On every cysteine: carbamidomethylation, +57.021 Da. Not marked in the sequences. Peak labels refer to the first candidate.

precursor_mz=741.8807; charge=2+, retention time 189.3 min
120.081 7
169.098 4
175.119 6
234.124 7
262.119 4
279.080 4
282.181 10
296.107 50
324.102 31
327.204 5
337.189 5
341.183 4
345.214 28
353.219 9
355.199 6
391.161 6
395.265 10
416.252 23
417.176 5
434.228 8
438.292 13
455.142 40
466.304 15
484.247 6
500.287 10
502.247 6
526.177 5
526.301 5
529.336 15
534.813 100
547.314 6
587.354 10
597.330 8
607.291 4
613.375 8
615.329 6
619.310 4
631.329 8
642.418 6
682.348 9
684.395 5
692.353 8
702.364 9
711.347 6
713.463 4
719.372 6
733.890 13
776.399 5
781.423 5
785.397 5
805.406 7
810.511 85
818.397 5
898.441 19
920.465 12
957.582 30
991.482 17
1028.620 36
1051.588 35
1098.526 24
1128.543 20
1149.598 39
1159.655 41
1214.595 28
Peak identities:
345.214 → y3 +PTK
416.252 → y4 +A
529.336 → y5 +I
642.418 → y6 +I
713.463 → y7 +A
810.511 → y8 +P
957.582 → y9 +F
1028.620 → y10 +A
1159.655 → y11 +M
324.102 → b2 +CY
455.142 → b3 +M
526.177 → b4 +A
327.204 → y3-H2O
296.107 → a2
169.098 → int PA
282.181 → int PAI
395.265 → int PAII
466.304 → int PAIIA
120.081 → Imm-F
Interpretation: CYMAFPAIIAPTK - 99%
PTMs: only the fixed ones
Molecular formula: C69H107N15O17S2
Theoretical neutral mass: 1481.7411 Da
Mass error: +3.9 ppm
Bond coverage: 9 of 12
From protein: glycine--tRNA ligase (BN1205_077460, B9QBW5)
Measured neutral mass: 1481.747 Da
Residues the ladder does not order: C1-Y2, P11-K13

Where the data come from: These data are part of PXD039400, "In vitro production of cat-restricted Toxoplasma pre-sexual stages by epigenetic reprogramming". Species listed for the study: Homo sapiens and Toxoplasma gondii RH. Conditions of this sample: strain: RH AP2XII-1 mAID / AP2XI-2 mAID; material: infected human foreskin fibroblast cells; genotype: AP2XII-1 and AP2XI-2 conditional double knockdown (auxin-inducible degron); treatment: indole-3-acetic acid (AP2 depletion); time: 48 h; medium: DMEM with 10% fetal bovine serum. Enzyme: trypsin. Spectra were acquired on Q Exactive HF.